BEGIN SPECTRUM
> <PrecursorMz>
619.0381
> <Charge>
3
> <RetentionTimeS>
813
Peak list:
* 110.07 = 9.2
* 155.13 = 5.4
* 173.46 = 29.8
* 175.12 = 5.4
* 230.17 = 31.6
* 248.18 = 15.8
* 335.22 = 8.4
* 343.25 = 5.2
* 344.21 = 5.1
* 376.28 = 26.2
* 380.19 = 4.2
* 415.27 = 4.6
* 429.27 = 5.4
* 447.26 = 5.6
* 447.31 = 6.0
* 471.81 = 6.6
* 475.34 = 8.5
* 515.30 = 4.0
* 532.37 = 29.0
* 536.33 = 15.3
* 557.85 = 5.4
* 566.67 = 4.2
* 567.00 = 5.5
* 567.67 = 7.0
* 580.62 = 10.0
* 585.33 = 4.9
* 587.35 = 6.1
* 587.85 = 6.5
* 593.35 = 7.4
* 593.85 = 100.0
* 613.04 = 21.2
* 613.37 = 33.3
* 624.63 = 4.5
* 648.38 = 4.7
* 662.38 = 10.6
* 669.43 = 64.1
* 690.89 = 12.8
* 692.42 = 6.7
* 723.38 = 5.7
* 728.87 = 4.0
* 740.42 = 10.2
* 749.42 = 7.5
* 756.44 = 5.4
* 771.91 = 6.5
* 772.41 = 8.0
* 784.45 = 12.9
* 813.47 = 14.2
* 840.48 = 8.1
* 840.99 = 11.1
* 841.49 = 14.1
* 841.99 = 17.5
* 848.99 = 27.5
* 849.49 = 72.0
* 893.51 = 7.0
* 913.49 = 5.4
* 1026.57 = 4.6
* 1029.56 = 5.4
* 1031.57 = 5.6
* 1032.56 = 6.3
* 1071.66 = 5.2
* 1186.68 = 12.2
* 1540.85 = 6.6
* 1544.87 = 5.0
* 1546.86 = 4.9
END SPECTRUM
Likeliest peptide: (tmt)-NQK(tmt)LEDHGVK(tmt)
ID confidence: confident
Formula: C73[13C]12H142N19[15N]3O23 | Explained intensity: 54% | Bonds covered: 9 of 9 | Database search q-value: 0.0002 | Protein match: Ecto-ADP-ribosyltransferase 3 (ART3, Q13508) | Taxon: Homo sapiens | Neutral mass: 1854.092 Da | Residues the ladder does not order: none
Identified fragments:
imm(H): 110.07
tag ion: 230.17
y4^2: 335.22
b1: 344.21
y1: 376.28
b3^2: 415.27
b4^2: 471.81
y2: 475.34
y3: 532.37
b5^2: 536.33
b6-NH3^2: 585.33
b6^2: 593.85
p-H2O^3: 613.04
p-NH3^3: 613.37
b7^2: 662.38
y4: 669.43
b8^2: 690.89
y8^2: 692.42
b9^2: 740.42
y9^2: 756.44
y5: 784.45
y6: 913.49
y7: 1026.57
b5: 1071.66
b6: 1186.68

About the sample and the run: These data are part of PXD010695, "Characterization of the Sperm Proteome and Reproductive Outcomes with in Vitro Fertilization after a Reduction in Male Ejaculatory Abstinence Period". The sample was prepared from Homo sapiens. Conditions of this sample: material: sperm from semen; clinical group: normal. The digestion used trypsin. Mass spectrometer Orbitrap Fusion, fragmentation HCD.